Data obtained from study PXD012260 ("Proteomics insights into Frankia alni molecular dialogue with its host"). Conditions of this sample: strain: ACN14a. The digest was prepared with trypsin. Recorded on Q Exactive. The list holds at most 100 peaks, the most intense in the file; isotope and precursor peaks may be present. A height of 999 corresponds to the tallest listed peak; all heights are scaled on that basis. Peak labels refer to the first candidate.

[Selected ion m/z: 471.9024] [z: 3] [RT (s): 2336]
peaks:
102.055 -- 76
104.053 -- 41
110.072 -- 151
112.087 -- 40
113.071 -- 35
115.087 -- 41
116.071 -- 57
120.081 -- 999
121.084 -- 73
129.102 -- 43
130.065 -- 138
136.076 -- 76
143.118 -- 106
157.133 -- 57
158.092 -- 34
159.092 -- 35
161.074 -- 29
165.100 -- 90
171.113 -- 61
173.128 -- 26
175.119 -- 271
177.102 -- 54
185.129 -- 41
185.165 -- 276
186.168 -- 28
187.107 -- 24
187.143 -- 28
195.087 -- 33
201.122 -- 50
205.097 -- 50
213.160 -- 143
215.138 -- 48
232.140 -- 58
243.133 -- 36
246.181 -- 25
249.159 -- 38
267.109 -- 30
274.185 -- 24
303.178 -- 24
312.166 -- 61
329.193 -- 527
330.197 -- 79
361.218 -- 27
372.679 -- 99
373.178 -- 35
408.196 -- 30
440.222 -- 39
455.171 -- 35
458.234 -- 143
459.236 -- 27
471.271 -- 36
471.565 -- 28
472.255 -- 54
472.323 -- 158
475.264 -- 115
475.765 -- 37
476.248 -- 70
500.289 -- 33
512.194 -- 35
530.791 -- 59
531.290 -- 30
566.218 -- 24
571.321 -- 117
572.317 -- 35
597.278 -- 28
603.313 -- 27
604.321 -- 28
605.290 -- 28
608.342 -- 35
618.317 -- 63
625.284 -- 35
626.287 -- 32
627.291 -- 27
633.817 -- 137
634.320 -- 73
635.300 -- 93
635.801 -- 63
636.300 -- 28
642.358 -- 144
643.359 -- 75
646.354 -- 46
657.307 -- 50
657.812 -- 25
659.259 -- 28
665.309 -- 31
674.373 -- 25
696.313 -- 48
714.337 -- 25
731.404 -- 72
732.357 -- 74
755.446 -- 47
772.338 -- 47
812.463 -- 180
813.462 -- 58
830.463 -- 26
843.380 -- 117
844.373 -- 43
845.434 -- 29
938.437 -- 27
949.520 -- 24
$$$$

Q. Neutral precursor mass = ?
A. 1412.685 Da, which is the difference m/z − 1.00728 multiplied by 3.

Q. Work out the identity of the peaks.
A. 175.119 -> y(1), 232.140 -> y(2), 329.193 -> y(3), 165.100 -> y(3)^2, 458.234 -> y(4), 571.321 -> y(5), 642.358 -> y(6), 755.446 -> y(7), 812.463 -> y(8), 949.520 -> y(9), 475.264 -> y(9)^2, 633.817 -> y(12)^2, 205.097 -> b(2), 659.259 -> b(6), 772.338 -> b(7), 843.380 -> b(8), 158.092 -> y(1)-NH3, 312.166 -> y(3)-NH3, 440.222 -> y(4)-H2O, 177.102 -> a(2), 143.118 -> int(GL-CO), 157.133 -> int(LA-CO), 171.113 -> int(GL), 185.129 -> int(LA), 195.087 -> int(HG), 215.138 -> int(LE-CO), 243.133 -> int(LE), 267.109 -> int(EH), 455.171 -> int(GMEH), 102.055 -> Imm-E, 104.053 -> Imm-M, 110.072 -> Imm-H, 112.087 -> Imm-R-NH3, 120.081 -> Imm-F, 121.084 -> Imm-F 13C, 330.197 -> y(3) 13C, 459.236 -> y(4) 13C, 475.765 -> y(9)^2 13C, 634.320 -> y(12)^2 13C, 643.359 -> y(6) 13C, 813.462 -> y(8) 13C

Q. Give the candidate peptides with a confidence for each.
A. FGMEHGLALEPGR (99%)

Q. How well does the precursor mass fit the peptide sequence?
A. Compared with the calculated m/z (471.9030), the error amounts to -1.2 ppm.

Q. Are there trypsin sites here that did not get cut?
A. The peptide contains none.